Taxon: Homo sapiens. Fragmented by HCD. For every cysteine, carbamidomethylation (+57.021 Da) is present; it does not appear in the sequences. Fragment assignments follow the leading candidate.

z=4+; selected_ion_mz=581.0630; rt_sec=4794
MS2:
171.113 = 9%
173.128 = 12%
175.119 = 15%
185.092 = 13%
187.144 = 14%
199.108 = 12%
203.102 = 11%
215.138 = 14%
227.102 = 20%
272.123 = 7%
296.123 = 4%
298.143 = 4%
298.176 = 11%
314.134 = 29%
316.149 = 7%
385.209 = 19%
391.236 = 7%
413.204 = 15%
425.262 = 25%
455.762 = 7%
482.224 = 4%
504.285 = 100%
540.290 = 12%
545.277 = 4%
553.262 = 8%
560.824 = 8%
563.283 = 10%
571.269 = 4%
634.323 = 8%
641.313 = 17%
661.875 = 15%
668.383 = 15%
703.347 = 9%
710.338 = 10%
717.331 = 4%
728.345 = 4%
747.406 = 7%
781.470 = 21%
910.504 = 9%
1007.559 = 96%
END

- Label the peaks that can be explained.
  504.285 y8++; 1007.559 y8; 314.134 int PTD; 425.262 y3; 781.470 y6; 227.102 int PE; 641.313 int PTDVLD; 661.875 y11++; 668.383 y5; 413.204 int PTDV; 175.119 y1; 215.138 int LT; 187.144 int LT-CO; 185.092 int TT-H2O; 199.108 int PT; 540.290 y4; 203.102 int TT; 171.113 int PT-CO; 910.504 y7; 553.262 b6-H2O; 560.824 y9++; 455.762 y7++; 391.236 y6++; 316.149 int TDV; 296.123 int PTD-H2O; 571.269 b6

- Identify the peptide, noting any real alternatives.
    SAPTDVLDSLTTIPELKDHLR [99%]

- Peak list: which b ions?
  b6.

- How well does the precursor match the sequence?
  Theoretical m/z 581.0641; mass error -2.0 ppm.